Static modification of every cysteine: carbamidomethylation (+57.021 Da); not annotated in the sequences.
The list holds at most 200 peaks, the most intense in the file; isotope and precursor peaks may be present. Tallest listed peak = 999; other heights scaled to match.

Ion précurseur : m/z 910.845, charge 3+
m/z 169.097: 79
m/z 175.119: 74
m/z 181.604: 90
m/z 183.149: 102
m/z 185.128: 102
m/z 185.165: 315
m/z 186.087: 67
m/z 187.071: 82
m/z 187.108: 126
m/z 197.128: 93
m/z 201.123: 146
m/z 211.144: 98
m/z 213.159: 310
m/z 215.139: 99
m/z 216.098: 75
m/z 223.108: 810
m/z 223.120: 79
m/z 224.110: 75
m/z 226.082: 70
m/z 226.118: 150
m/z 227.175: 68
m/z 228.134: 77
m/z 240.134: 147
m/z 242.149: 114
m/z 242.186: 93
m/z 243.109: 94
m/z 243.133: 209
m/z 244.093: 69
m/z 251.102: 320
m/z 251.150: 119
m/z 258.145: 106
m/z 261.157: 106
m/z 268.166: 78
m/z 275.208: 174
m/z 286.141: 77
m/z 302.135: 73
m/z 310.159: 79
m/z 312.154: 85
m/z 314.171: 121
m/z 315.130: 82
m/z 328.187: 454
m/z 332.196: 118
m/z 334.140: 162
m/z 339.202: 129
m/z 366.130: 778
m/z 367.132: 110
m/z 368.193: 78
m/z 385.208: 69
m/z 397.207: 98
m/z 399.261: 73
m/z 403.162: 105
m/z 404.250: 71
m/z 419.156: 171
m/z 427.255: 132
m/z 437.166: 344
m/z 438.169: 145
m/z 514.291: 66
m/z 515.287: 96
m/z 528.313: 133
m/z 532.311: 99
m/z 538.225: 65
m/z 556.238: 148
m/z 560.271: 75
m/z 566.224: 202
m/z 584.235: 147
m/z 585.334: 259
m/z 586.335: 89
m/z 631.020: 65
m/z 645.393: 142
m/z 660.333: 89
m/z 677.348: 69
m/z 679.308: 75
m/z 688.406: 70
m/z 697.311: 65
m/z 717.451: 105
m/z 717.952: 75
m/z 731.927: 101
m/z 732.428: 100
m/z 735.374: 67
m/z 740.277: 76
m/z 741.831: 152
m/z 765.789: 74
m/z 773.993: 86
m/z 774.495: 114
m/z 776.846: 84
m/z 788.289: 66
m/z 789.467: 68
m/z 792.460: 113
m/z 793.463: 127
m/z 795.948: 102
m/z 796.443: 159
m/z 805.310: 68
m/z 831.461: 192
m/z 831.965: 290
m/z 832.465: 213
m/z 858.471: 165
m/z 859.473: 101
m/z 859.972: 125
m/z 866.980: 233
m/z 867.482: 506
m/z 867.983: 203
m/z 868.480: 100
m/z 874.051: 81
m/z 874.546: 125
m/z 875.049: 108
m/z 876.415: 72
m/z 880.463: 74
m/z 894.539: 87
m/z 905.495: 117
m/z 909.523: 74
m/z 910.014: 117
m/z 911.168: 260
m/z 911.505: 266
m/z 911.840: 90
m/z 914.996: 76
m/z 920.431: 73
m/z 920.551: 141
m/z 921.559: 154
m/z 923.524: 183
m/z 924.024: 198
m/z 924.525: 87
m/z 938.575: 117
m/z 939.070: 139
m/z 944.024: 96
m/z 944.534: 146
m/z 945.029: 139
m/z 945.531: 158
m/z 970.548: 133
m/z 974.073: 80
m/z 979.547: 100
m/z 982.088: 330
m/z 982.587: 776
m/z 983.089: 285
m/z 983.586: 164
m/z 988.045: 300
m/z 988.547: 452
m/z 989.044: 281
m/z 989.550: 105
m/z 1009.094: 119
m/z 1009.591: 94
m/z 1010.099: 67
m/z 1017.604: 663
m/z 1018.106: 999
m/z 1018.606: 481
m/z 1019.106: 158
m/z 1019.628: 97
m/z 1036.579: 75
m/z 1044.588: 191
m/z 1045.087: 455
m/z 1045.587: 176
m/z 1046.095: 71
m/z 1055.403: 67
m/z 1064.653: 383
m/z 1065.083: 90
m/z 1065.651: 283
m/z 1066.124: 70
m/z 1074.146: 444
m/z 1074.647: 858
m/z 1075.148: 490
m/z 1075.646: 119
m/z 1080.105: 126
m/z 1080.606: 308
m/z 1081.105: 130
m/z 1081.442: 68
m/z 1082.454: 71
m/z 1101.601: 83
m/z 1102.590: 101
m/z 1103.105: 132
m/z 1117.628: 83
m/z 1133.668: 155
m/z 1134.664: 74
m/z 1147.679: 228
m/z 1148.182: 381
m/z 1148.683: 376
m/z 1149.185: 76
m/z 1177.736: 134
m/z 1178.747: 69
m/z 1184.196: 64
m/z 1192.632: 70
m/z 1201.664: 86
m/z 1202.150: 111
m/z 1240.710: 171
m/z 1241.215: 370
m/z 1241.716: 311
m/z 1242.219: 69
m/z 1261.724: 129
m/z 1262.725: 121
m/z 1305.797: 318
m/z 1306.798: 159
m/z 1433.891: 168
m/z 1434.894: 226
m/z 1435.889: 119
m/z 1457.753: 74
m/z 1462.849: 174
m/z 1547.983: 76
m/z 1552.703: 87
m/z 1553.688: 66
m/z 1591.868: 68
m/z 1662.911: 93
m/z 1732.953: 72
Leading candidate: SYDAFLASESLIKQIPRLLGPGLNK (99%)
PTMs: none; Elemental formula: C125H204N32O36; Bond coverage: 16 of 24; Protein match: Large ribosomal subunit protein uL1 (RpL10Ab, Q9VTP4); Residues: 106-130
Fragment annotation: 223.11 a2; 224.11 a2 iso1; 251.10 b2; 261.16 y2; 268.17 int LGP; 332.20 int AFL; 334.14 int DAF; 339.20 int QIP; 366.13 b3; 367.13 b3 iso1; 419.16 b4-H2O; 437.17 b4; 438.17 b4 iso1; 528.31 y5; 556.24 a5; 566.22 b5-H2O; 584.24 b5; 585.33 y6; 586.34 y6 iso1; 679.31 b6-H2O; 697.31 b6; 717.45 y13^2; 717.95 y13^2 iso1; 773.99 y14^2; 774.50 y14^2 iso1; 874.05 y16^2; 874.55 y16^2 iso1; 875.05 y16^2 iso2; 938.58 y17^2; 939.07 y17^2 iso1; 982.09 y18^2; 1009.09 y19-NH3^2; 1009.59 y19-NH3^2 iso1; 1010.10 y19-NH3^2 iso2; 1017.60 y19^2; 1018.11 y19^2 iso1; 1018.61 y19^2 iso2; 1019.11 y19^2 iso3; 1064.65 y10; 1065.08 b19-NH3^2; 1065.65 y10 iso1; 1074.15 y20^2; 1074.65 y20^2 iso1; 1075.15 y20^2 iso2; 1075.65 y20^2 iso3; 1147.68 y21^2; 1148.18 y21^2 iso1; 1148.68 y21^2 iso2; 1149.19 y21^2 iso3; 1177.74 y11; 1178.75 y11 iso1; 1240.71 y23^2; 1241.22 y23^2 iso1; 1241.72 y23^2 iso2; 1242.22 y23^2 iso3; 1305.80 y12; 1306.80 y12 iso1; 1433.89 y13; 1434.89 y13 iso1; 1435.89 y13 iso2
Probably co-isolated: LVDVSYGGENGFNQAIELAAESLQNVKFIQEKK (4+), giving 213.16 b2; 275.21 y2; 328.19 b3; 404.25 y3; 427.26 b4; 532.31 y4; 645.39 y5; 677.35 b6; 792.46 y6; 920.43 b9; 920.55 y7; 1019.63 y8; 1133.67 y9; 1261.72 y10; 1732.95 y15

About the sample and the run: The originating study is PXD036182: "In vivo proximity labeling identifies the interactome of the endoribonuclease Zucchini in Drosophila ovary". The sample material stems from Drosophila melanogaster. Experimental condition: material: ovary; genotype: transgenic Zucchini-TurboID; treatment: bait: Zucchini-TurboID; extract: streptavidin-enriched biotinylated peptides. Digestion of the proteins employed trypsin. Instrument: Orbitrap Eclipse, HCD.